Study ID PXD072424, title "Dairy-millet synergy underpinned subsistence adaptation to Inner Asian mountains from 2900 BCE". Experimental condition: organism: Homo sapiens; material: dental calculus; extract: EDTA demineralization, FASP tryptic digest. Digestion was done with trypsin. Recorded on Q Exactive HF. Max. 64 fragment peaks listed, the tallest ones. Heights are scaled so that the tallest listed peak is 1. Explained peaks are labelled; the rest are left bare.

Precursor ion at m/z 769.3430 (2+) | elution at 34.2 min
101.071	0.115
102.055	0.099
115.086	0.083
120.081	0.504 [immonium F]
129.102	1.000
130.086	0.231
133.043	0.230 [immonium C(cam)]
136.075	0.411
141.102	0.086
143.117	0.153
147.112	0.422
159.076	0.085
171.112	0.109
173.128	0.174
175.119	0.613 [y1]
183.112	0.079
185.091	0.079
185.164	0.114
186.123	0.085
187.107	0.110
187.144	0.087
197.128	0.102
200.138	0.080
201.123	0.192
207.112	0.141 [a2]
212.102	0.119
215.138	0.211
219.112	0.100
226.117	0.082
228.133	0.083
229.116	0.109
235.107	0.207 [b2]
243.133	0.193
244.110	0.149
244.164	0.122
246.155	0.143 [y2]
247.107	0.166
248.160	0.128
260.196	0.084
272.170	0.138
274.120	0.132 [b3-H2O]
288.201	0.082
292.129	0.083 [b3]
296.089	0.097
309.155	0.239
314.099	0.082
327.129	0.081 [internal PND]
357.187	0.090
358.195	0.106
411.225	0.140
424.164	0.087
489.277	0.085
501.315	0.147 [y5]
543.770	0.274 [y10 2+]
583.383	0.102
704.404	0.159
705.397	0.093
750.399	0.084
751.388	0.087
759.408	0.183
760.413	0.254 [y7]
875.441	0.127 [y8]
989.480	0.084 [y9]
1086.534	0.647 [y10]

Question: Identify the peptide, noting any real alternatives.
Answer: FSGC(cam)PNDC(cam)VAAIAR
Reliability: 90%

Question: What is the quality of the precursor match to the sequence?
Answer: The deviation from the calculated m/z of 769.3479 is -6.4 ppm.

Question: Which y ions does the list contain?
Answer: y1, y2, y5, y7, y8, y9 and y10.

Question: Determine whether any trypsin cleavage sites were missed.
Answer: None were missed.

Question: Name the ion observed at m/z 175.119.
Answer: Peak m/z 175.119 -> y1: the last residue (R), charge 1+.